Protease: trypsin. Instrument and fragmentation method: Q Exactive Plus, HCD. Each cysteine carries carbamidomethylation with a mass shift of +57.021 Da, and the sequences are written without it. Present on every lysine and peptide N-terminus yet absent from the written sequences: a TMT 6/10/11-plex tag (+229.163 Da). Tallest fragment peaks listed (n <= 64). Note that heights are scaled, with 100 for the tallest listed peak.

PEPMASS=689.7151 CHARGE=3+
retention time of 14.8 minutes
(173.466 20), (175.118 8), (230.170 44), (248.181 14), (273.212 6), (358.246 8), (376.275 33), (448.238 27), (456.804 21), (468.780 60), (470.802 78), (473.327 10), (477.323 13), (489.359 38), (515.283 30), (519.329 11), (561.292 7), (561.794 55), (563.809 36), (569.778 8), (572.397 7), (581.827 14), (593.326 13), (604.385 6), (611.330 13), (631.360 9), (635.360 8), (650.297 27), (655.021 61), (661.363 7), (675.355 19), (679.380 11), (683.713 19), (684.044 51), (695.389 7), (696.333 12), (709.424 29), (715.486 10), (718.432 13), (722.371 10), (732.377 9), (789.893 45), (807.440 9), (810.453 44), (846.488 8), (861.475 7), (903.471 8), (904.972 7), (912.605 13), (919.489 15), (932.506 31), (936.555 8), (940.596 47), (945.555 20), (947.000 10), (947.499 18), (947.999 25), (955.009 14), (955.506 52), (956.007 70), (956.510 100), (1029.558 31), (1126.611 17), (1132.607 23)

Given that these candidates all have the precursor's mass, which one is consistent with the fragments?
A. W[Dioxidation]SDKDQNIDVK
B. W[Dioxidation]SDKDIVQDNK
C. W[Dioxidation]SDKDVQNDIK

C
Matching the b and y ions to the spectrum gives 7 for A, 7 for B and 15 for C.

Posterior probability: 0.90
Identified fragments:
376.275: y1
489.359: y2
604.385: y3
718.432: y4
846.488: y5
945.555: y6
709.424: y8²⁺
810.453: y10²⁺
448.238: b1
650.297: b3
561.794: b5²⁺
611.330: b6²⁺
675.355: b7²⁺
732.377: b8²⁺
789.893: b9²⁺
683.713: prec-H2O³⁺
684.044: prec-NH3³⁺
230.170: intact tag